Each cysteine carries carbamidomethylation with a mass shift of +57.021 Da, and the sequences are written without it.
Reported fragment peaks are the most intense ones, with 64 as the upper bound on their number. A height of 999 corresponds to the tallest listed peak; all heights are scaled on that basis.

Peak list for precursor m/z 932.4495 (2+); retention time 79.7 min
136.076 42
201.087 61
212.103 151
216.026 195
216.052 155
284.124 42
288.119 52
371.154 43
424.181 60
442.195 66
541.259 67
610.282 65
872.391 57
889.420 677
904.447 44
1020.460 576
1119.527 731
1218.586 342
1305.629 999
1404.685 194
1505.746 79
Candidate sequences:
* ASAETVSVVMPYYGYAR: 90%
Modifications: none
Monoisotopic mass: 1862.8873 Da
From protein: Ribose-phosphate pyrophosphokinase 1 (prs1, Q8DWM2)
Neutral mass: 1862.884 Da
Order not shown by the fragments: A1-E4, P11-R17
Fragment assignments: 136.08 [imm(Y)] | 201.09 [int. AE] | 212.10 [b3-H2O] | 288.12 [int. SAE] | 442.20 [b5-H2O] | 541.26 [b6-H2O] | 872.39 [y7-NH3] | 889.42 [y7] | 1020.46 [y8] | 1119.53 [y9] | 1218.59 [y10] | 1305.63 [y11] | 1404.69 [y12] | 1505.75 [y13]

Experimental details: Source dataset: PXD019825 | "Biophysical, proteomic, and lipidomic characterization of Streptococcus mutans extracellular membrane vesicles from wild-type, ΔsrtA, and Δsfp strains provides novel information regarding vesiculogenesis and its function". Material from Streptococcus mutans serotype C was analysed. Sample details: material: cytoplasmic membrane; medium: Terleckyj defined medium; genotype: srtA deletion. Proteins were digested with trypsin. The instrument was Q Exactive HF.